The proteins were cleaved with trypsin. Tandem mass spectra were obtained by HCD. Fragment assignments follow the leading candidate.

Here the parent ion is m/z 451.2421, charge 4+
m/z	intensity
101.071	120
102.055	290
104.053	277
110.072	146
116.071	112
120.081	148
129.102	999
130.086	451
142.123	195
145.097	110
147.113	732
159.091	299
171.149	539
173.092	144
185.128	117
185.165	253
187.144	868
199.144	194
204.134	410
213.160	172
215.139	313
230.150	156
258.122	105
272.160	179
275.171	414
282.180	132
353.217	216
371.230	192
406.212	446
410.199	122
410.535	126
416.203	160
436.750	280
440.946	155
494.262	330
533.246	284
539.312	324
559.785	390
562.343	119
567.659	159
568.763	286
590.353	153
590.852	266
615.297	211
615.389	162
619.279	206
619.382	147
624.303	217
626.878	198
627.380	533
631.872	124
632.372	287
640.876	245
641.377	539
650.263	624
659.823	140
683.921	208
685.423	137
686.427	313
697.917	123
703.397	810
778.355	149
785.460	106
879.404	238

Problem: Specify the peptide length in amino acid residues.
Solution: 17 amino acid residues.

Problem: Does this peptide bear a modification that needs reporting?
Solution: No, none to report.

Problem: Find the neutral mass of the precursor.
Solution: 1800.939 Da; that is (m/z − 1.00728) times 4.

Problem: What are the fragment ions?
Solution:
y1 147.113
y7 785.460
y8²⁺ 436.750
y9²⁺ 494.262
y10²⁺ 559.785
y11²⁺ 624.303
y12²⁺ 659.823
b2 213.160
b4 371.230
y1-H2O 129.102
y1-NH3 130.086
y11-H2O²⁺ 615.297
b3-H2O 282.180
b4-H2O 353.217
a2 185.165
internal-ISA 272.160
immonium E 102.055
immonium M 104.053

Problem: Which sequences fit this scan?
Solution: VISALAEMDSGPNKNKK
P(correct): 0.99

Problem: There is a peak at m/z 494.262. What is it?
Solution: Peak m/z 494.262 -> y9²⁺: the last 9 residues (DSGPNKNKK), charge 2+.

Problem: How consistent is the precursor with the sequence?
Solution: theoretical_mz=451.2424; error=-0.6 ppm.